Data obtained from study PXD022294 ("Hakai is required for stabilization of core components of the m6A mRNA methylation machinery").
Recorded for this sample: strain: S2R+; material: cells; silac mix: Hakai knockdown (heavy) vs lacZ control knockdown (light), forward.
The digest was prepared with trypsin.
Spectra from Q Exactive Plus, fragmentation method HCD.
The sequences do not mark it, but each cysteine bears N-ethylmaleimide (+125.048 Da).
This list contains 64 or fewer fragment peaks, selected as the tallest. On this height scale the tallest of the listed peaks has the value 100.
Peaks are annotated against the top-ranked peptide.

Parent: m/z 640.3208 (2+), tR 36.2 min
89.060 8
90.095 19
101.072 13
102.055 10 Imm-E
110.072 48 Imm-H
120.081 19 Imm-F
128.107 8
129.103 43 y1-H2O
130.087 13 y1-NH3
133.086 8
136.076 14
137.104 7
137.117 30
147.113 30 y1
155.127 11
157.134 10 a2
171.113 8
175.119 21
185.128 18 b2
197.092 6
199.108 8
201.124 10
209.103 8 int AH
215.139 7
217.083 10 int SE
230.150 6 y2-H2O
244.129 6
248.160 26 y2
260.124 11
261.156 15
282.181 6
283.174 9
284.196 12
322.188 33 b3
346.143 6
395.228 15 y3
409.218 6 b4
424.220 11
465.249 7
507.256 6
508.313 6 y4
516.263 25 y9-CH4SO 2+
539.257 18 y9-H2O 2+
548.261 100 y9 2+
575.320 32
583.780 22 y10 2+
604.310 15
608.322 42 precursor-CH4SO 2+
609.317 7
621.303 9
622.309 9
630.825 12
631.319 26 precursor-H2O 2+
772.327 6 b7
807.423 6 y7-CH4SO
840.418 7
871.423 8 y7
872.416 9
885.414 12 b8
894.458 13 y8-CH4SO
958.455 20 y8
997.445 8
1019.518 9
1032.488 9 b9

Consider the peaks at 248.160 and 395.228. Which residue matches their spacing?
The gap is 147.068, which matches phenylalanine (F), residue mass 147.068.

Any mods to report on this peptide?
Yes, modified as follows: oxidation on M5.

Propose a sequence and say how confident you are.
* IAHSM(ox)SEIFTK | 0.99